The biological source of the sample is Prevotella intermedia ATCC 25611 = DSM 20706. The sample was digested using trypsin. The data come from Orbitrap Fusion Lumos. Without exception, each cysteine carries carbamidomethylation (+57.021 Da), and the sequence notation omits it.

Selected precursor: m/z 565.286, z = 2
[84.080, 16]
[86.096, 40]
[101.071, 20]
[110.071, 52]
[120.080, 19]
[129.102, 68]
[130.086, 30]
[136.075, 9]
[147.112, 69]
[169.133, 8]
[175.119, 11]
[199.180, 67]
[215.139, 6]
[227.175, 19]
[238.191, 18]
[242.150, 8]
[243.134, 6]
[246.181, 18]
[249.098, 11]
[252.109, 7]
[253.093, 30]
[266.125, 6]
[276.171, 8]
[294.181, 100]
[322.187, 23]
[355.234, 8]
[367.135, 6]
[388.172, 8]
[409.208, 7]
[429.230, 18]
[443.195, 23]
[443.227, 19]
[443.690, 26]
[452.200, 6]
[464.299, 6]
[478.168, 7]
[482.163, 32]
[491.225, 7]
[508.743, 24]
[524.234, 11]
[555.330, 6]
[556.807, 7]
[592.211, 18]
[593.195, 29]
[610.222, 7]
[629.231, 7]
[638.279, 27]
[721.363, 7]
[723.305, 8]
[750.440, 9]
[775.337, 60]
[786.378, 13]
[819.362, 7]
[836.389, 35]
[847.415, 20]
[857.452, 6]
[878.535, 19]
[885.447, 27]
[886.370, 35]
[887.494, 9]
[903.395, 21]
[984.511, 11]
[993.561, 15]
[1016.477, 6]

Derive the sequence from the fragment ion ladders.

A precursor at m/z 565.286 with charge 2+ means a neutral mass of 1128.557 Da.

For the y series, read from the C-terminus and start from water plus a proton (19.018):
y1 147.112: +128.094 = K
y2 294.181: +147.069 = F
y3 409.208: +115.027 = D
y4 524.234: +115.026 = D
y5 638.279: +114.045 = N
y6 775.337: +137.058 = H
y7 903.395: +128.058 = Q
y8 1016.477: +113.082 = L/I
Last y ion to MH+: 113.09 = L/I

b ions read from the N-terminal end; the starting point is a proton (1.007):
b2 227.175: +226.168 = perhaps L/I + L/I
b3 355.234: +128.059 = Q
b(n) 721.363: +366.129 = a gap of unknown composition
b(n) 836.389: +115.026 = D
From the final b ion to the whole peptide (MH+ minus water): 275.17 = maybe F + K; order not shown

Spectrum assigned to LLQHNDDFK (calc. 1128.556 Da). The steps do not tell L from I, so the letters chosen there are not shown by the ladders.

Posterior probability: 0.99
Ion assignments:
84.08,Imm-K-17
86.10,Imm-L/I
101.07,Imm-Q
110.07,Imm-H
120.08,Imm-F
129.10,y(1)-18
130.09,y(1)-17
147.11,y(1)
199.18,a(2)
227.18,b(2)
242.15,internal LQ
252.11,internal HN
266.13,internal QH
276.17,y(2)-18
294.18,y(2)
355.23,b(3)
367.14,internal HND
388.17,y(6)^2+
409.21,y(3)
443.20,y(7)-18^2+
443.69,y(7)-17^2+
452.20,y(7)^2+
482.16,internal HNDD
508.74,y(8)^2+
524.23,y(4)
638.28,y(5)
721.36,b(6)
775.34,y(6)
819.36,b(7)-17
836.39,b(7)
886.37,y(7)-17
903.40,y(7)
1016.48,y(8)
Likely co-fragmented peptide: HDKYIEVVK [z=2] - y(2) 246.18, b(2) 253.09, y(6) 750.44, b(6) 786.38, y(7) 878.54, b(7) 885.45, b(8) 984.51, y(8) 993.56